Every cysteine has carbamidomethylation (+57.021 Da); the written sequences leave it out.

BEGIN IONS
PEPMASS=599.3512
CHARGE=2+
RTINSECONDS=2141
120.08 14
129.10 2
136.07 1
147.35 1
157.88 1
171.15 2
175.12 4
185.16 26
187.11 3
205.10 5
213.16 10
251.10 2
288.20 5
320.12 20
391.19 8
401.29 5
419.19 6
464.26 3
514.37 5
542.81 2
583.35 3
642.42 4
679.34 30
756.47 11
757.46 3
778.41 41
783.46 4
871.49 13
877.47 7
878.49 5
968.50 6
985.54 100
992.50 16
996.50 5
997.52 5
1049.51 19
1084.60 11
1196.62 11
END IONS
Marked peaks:
- 175.12: y(1)
- 288.20: y(2)
- 401.29: y(3)
- 514.37: y(4)
- 642.42: y(5)
- 756.47: y(6)
- 871.49: y(7)
- 985.54: y(8)
- 1084.60: y(9)
- 542.81: y(9)++
- 213.16: b(2)
- 968.50: y(8)-NH3
- 185.16: a(2)
Assignment: IVNDNQIILR, probability 99%
Mods: none | Chemical formula: C52H92N16O16 | Theoretical neutral mass: 1196.6877 Da | Precursor error: +0.1 ppm | Matched intensity: 48% | Order not fixed by the main ion series: none
Likely also present: FGDVVSQYGPK (2+, m/z 598.80): b(2) 205.10, b(3) 320.12, b(4) 419.19, y(6) 679.34, y(7) 778.41, y(8) 877.47, y(9) 992.50

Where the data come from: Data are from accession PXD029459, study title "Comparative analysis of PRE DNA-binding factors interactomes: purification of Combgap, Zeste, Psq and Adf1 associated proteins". Organism: Drosophila melanogaster. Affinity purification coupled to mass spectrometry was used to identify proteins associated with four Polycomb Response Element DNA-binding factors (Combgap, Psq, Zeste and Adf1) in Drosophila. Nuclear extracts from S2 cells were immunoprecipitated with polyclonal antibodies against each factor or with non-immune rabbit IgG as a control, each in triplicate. Conditions of this sample: strain: S2 cells; material: nuclear extract; extract: immunoprecipitation eluate. Enzyme: trypsin. Mass spectrometer used: Orbitrap Fusion Lumos.